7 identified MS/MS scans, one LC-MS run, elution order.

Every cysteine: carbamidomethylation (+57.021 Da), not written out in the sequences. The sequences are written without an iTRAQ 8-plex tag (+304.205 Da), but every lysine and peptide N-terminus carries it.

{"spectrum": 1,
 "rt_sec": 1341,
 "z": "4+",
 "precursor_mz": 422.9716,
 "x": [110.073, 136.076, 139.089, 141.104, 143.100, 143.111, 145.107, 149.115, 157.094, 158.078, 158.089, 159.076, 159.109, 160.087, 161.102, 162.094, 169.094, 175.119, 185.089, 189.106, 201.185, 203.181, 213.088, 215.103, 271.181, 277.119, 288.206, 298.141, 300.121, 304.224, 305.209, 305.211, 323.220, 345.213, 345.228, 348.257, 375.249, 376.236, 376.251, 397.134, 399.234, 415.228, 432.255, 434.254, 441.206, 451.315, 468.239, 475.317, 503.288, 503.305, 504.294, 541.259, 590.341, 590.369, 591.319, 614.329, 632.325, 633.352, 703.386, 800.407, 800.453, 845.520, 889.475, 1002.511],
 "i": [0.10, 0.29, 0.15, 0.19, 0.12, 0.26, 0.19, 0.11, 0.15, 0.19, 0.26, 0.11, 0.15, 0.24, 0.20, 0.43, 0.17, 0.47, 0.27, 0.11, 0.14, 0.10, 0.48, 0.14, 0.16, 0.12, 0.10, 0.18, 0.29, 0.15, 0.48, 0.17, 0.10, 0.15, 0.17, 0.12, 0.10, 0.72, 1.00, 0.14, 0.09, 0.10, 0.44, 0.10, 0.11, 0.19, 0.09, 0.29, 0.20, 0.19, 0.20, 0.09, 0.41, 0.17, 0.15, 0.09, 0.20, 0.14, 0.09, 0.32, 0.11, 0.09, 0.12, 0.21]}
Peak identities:
y1+ 175.119
y2+ 288.206
y3+ 345.228
y4+ 432.255
y5+ 503.288
y6+ 632.325
y7+ 703.386
b1+ 376.251
b2+ 475.317
b3+ 590.341
y2-NH3+ 271.181
y4-NH3+ 415.228
y6-H2O+ 614.329
y11-H2O++ 541.259
a1+ 348.257
int(PAE) 298.141
int(PDS) 300.121
tag ion 305.211
Top hit: AVDPDSPAEASGLR
Match probability: 0.99
Formula: C64[13C]7H117N20[15N]O26
Precursor mass error: -6.6 ppm
Intensity explained: 34%

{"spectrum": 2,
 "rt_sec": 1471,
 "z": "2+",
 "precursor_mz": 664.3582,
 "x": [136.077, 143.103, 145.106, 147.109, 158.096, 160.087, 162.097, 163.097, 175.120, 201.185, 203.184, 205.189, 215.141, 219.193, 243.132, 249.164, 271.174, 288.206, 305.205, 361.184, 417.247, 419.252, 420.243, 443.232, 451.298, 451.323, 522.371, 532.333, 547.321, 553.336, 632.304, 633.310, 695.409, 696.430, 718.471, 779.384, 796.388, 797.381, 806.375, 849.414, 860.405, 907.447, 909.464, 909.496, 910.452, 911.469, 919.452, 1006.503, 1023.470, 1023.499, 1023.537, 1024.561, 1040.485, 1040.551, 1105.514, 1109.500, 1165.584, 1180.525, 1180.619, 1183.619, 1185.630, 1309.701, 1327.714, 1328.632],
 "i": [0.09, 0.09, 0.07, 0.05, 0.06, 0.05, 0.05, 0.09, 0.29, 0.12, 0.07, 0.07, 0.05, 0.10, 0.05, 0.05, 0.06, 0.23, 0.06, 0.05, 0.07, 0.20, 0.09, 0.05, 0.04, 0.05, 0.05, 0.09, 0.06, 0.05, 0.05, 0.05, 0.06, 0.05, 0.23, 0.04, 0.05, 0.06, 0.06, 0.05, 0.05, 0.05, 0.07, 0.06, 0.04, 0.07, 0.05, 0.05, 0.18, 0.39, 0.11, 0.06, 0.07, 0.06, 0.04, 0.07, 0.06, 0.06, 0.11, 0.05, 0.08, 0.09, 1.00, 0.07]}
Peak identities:
y1+ 175.120
y2+ 288.206
y3+ 417.247
y5+ 633.310
y6+ 796.388
y7+ 909.464
b1+ 419.252
b2+ 532.333
b3+ 695.409
b5+ 911.469
y2-NH3+ 271.174
b6-NH3+ 1023.499
prec+ 1327.714
imm. Y 136.077
Top hit: NIYSEELR
Match probability: 0.99
Formula: C51[13C]7H94N15[15N]O19
Precursor mass error: -5.1 ppm
Intensity explained: 45%

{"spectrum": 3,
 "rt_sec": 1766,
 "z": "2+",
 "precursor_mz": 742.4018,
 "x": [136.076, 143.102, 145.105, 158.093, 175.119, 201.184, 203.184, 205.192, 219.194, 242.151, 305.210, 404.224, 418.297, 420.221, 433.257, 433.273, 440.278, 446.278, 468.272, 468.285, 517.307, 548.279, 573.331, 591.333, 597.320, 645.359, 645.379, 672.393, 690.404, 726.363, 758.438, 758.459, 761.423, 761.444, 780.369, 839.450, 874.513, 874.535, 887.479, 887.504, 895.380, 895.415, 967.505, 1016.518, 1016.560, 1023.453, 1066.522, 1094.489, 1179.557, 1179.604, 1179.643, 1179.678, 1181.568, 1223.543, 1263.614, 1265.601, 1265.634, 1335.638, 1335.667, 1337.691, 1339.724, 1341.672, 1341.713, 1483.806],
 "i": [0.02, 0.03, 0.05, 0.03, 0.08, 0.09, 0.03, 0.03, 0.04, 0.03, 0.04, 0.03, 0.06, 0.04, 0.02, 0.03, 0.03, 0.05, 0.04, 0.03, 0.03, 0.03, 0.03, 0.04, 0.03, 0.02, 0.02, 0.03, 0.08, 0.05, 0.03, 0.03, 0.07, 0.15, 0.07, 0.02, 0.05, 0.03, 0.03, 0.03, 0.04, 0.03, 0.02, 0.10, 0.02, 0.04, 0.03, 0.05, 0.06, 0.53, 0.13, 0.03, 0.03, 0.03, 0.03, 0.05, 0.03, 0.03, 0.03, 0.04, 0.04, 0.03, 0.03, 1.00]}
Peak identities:
y1+ 175.119
y4+ 404.224
y5+ 517.307
y6+ 645.359
y7+ 758.459
y8+ 887.504
y9+ 1016.518
b1+ 468.272
b2+ 597.320
b3+ 726.363
b4+ 839.450
b5+ 967.505
y1-NH3+ 158.093
a1+ 440.278
prec+ 1483.806
imm. Y 136.076
tag ion 305.210
Top hit: YEELQITAGR
Match probability: 0.90
Formula: C58[13C]7H106N17[15N]O21
Precursor mass error: -6.4 ppm
Intensity explained: 39%

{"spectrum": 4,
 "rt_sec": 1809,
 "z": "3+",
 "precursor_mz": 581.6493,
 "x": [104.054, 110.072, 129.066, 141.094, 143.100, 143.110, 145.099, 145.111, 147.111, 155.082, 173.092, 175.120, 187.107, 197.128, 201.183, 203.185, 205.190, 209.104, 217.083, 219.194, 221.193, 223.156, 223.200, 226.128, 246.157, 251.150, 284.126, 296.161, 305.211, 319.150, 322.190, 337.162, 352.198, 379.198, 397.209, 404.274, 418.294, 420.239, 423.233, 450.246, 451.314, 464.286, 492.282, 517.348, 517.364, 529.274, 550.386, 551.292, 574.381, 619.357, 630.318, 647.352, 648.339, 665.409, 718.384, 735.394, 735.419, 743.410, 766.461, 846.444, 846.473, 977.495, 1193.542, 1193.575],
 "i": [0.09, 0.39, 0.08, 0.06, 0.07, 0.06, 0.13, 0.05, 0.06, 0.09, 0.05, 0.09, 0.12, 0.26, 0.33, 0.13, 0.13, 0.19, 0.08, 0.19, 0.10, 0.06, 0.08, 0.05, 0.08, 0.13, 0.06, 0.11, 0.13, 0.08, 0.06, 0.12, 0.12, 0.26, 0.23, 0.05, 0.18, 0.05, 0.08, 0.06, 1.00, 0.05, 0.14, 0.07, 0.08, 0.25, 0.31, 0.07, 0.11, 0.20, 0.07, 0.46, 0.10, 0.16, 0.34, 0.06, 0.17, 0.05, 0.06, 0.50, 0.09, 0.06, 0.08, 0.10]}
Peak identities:
y1+ 175.120
y2+ 246.157
y5+ 529.274
y6+ 630.318
y7+ 743.410
b1+ 418.294
b2+ 517.364
b3+ 574.381
tag ion 305.211
Top hit: LVGPEEALTPGEAR
Match probability: 0.90
Formula: C69[13C]7H127N20[15N]O25
Precursor mass error: -14.7 ppm
Intensity explained: 11%

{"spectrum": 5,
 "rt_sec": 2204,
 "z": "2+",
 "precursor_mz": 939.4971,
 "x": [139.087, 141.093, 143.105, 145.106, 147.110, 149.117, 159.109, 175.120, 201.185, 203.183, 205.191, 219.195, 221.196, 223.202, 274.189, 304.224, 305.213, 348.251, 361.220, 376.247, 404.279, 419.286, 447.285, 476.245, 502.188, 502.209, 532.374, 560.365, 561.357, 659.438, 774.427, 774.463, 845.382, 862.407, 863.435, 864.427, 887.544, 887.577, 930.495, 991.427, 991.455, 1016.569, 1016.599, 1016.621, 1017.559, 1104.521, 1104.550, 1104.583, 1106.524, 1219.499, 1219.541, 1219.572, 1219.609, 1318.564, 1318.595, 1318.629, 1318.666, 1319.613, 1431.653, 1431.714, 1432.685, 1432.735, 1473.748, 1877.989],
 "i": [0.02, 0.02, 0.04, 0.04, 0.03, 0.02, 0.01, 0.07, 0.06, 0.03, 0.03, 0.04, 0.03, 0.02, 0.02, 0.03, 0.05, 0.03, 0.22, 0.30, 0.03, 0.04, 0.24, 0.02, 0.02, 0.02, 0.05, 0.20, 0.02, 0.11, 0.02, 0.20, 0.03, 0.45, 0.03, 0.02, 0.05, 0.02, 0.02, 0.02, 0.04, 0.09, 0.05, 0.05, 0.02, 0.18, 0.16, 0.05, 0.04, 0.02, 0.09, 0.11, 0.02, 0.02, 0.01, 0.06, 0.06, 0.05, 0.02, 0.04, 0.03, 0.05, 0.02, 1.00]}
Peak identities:
y1+ 175.120
y2+ 274.189
y3+ 361.220
y4+ 476.245
y8+ 862.407
y9+ 991.455
y10+ 1104.550
y11+ 1219.572
y12+ 1318.629
y13+ 1431.714
b1+ 376.247
b2+ 447.285
b3+ 560.365
b4+ 659.438
b5+ 774.463
b6+ 887.544
b7+ 1016.599
y8-NH3+ 845.382
a1+ 348.251
a2+ 419.286
a3+ 532.374
prec-H2O++ 930.495
prec+ 1877.989
tag ion 305.213
Top hit: AALVDLEPGTMDSVR
Match probability: 0.99
Formula: C73[13C]7H136N21[15N]O27S
Precursor mass error: -4.0 ppm
Intensity explained: 71%

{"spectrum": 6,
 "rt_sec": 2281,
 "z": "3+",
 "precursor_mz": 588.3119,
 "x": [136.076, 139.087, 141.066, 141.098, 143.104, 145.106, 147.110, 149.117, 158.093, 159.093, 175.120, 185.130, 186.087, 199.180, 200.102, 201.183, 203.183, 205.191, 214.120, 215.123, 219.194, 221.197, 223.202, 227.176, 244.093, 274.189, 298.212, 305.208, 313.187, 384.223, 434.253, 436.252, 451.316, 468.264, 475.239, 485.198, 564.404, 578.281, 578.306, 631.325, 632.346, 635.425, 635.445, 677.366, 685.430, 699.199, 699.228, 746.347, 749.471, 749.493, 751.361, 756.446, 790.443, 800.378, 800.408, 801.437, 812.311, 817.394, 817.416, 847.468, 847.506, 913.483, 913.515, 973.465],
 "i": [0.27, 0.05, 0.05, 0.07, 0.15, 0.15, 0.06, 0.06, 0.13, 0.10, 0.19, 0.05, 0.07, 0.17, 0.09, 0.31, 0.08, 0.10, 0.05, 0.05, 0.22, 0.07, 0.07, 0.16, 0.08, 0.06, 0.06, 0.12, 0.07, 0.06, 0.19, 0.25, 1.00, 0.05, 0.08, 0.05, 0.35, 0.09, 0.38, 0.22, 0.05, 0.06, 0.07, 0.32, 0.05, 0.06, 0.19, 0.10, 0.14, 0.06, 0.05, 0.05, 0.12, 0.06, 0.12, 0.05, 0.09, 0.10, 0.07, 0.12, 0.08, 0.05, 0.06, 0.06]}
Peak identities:
y1+ 175.120
y4+ 475.239
y6+ 631.325
y7+ 746.347
y8+ 817.394
y10+ 973.465
b3+ 578.306
b4+ 677.366
b5+ 790.443
b6+ 847.468
y1-NH3+ 158.093
y8-NH3+ 800.378
int(ADG) 244.093
imm. W 159.093
tag ion 305.208
Top hit: SADVLGVADGVGGWR
Match probability: 0.99
Formula: C70[13C]7H123N22[15N]O24
Precursor mass error: -10.1 ppm
Intensity explained: 27%

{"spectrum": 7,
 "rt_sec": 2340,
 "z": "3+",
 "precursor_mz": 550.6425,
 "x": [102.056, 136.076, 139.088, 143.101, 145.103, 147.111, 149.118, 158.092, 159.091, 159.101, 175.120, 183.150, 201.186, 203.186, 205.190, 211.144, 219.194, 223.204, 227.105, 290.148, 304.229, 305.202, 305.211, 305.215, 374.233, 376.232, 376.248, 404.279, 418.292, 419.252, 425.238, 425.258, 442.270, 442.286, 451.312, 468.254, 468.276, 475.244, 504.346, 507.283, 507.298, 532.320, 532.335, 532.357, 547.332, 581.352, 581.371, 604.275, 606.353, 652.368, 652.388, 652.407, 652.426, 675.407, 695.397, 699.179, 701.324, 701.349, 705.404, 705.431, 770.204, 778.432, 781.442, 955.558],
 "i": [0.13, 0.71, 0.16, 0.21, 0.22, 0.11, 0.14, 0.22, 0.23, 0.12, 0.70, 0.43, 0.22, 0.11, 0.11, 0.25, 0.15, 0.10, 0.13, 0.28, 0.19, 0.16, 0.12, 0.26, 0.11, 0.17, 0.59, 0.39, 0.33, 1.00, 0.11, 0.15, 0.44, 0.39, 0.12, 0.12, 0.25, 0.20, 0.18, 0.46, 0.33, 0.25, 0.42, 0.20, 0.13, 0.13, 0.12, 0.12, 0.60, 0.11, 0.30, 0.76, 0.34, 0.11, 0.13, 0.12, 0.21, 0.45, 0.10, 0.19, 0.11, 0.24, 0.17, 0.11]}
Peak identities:
y1+ 175.120
y4+ 442.270
y6+ 652.407
b1+ 419.252
b2+ 532.335
b3+ 695.397
y1-NH3+ 158.092
b4-H2O+ 778.432
a2+ 504.346
imm. Y 136.076
tag ion 305.211
Top hit: NLYTAMPLPIGR
Match probability: 0.90
Formula: C68[13C]7H124N19[15N]O19S
Precursor mass error: -13.4 ppm
Intensity explained: 30%

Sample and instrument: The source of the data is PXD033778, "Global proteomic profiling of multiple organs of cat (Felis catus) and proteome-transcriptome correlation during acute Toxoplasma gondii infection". The sample was prepared from Felis catus. Experimental condition: time: 7 days post-infection. Protease for the digest: trypsin. Instrument for these spectra: TripleTOF 5600.